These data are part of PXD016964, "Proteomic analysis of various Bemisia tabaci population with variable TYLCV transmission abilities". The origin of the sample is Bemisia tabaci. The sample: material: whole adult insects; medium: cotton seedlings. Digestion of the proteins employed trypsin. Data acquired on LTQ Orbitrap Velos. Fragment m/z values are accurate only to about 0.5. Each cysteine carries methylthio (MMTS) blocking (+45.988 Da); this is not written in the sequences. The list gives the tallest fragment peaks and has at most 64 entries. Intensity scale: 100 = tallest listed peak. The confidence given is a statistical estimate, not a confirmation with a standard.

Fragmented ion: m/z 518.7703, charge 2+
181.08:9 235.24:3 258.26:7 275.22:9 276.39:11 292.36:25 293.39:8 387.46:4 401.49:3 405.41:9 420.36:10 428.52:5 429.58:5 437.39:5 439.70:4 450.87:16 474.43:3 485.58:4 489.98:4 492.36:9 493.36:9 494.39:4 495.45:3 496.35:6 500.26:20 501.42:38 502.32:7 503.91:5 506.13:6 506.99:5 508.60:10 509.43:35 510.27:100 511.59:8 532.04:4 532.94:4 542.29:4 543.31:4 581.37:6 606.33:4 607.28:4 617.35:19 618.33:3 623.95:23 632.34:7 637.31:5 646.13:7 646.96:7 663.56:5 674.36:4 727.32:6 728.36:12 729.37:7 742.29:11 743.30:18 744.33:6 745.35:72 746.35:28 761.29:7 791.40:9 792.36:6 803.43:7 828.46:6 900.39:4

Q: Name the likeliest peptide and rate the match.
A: YQQVLEEK
Certainty: very strong, 98%

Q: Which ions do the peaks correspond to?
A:
258.26,y2-H2O
275.22,b2-NH3
276.39,y2
292.36,b2
405.41,y3
420.36,b3
501.42,b4-H2O or y4-NH3
509.43,parent-H2O^2+
617.35,y5
618.33,y5 isotope
745.35,y6
746.35,y6 isotope

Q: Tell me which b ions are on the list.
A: b2 and b3.

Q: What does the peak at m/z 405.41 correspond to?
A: You are looking at y3 at m/z 405.41, which corresponds to the last 3 residues (EEK), charge 1+.

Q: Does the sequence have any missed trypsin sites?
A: Missed cleavages: none.